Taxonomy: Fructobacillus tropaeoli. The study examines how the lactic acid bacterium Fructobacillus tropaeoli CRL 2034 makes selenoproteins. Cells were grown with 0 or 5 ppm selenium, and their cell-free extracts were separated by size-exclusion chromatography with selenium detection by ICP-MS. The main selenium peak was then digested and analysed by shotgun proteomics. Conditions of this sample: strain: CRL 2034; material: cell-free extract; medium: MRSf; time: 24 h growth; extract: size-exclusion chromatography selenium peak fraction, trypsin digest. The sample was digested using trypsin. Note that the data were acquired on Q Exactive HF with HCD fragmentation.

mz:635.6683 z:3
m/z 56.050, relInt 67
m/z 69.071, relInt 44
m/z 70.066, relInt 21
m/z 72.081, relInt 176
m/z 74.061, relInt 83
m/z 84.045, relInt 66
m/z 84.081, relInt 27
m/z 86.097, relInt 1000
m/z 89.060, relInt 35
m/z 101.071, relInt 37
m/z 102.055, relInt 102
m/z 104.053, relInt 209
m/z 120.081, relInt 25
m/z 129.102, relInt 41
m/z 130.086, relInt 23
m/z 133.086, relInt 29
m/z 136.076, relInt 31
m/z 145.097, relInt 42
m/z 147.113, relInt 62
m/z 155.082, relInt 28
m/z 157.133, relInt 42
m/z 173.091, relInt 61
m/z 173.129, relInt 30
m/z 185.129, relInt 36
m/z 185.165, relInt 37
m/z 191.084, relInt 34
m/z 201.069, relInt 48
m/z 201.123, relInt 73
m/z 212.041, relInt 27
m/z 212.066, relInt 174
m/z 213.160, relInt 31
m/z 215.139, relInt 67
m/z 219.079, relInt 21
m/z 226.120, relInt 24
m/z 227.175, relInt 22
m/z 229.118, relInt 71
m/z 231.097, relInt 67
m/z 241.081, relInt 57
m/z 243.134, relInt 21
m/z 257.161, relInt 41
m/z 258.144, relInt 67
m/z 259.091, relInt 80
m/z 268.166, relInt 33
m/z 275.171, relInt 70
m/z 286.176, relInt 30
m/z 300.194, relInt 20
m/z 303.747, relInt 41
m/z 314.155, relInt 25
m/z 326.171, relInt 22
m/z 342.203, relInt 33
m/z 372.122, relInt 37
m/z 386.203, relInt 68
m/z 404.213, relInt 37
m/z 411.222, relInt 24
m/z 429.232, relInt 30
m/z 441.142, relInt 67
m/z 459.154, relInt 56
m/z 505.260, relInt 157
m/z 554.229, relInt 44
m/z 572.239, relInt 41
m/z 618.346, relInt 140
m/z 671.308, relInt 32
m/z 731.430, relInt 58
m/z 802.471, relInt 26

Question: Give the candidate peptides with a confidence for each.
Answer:
1. EEMSLVEIATAILTEQK, probability 99%

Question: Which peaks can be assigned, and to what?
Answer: {"imm L/I": 86.097, "imm M": 104.053, "imm V": 72.081, "y4": 505.260, "y5": 618.346, "a1": 102.055, "y1++": 74.061, "b2": 259.091, "internal SL": 201.123, "internal VE": 229.118, "y2": 275.171, "y3-H2O": 386.203, "y2-NH3": 258.144, "internal LT": 215.139, "a2": 231.097, "imm E-H2O": 84.045, "y1": 147.113, "internal AT": 173.091, "y6": 731.430, "b2-H2O": 241.081, "b4-H2O": 459.154, "internal MS-H2O": 201.069, "internal IA-CO": 157.133, "internal AT-CO": 145.097, "y1-H2O": 129.102, "y2-H2O": 257.161, "b5-H2O": 572.239, "b3-H2O": 372.122, "imm Q": 101.071, "y3": 404.213, "internal LV-CO": 185.165, "internal IA": 185.129, "internal MS-CO": 191.084, "internal LVE": 342.203, "internal IAT-H2O": 268.166, "b6-H2O": 671.308, "internal LV": 213.160, "internal SLVE": 429.232, "internal IAT": 286.176, "internal SL-CO": 173.129, "internal AT-H2O": 155.082, "imm K-NH3": 84.081, "y7": 802.471, "y1-NH3": 130.086, "internal IL": 227.175, "internal MS": 219.079, "internal EI": 243.134, "internal SLV": 300.194}

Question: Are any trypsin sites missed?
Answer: The peptide contains none.